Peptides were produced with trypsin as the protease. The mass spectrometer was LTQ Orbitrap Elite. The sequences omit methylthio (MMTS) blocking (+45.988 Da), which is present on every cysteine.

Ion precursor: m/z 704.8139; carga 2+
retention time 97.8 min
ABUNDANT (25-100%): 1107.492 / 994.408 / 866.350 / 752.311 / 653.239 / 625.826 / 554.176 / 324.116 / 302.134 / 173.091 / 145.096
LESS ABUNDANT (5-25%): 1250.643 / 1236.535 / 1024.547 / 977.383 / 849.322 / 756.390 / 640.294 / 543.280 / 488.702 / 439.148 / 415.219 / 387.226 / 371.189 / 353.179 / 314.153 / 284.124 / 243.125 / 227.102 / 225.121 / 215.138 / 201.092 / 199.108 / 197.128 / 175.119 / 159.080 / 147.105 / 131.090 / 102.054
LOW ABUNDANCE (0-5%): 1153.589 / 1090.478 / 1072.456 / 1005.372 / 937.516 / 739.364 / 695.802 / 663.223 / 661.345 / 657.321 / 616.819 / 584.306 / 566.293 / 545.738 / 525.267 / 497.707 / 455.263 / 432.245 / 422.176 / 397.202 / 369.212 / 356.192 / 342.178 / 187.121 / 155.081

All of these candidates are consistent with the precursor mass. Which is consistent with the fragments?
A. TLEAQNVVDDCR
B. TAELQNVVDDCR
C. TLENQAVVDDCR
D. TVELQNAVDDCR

TAELQNVVDDCR, candidate B.

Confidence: 0.99
Identified fragments:
175.119 y1+ +R
324.116 y2+ +C
439.148 y3+ +D
554.176 y4+ +D
653.239 y5+ +V
752.311 y6+ +V
866.350 y7+ +N
994.408 y8+ +Q
497.707 y8++
1107.492 y9+ +L
1236.535 y10+ +E
173.091 b2+ +TA
302.134 b3+ +E
415.219 b4+ +L
543.280 b5+ +Q
657.321 b6+ +N
756.390 b7+ +V
849.322 y7-NH3+
977.383 y8-NH3+
488.702 y8-H2O++
545.738 y9-NH3++
155.081 b2-H2O+
284.124 b3-H2O+
525.267 b5-H2O+
640.294 b6-NH3+
739.364 b7-NH3+
145.096 a2+
387.226 a4+
695.802 prec-H2O++
342.178 int. QNV
356.192 int. LQN
455.263 int. LQNV
102.054 imm. E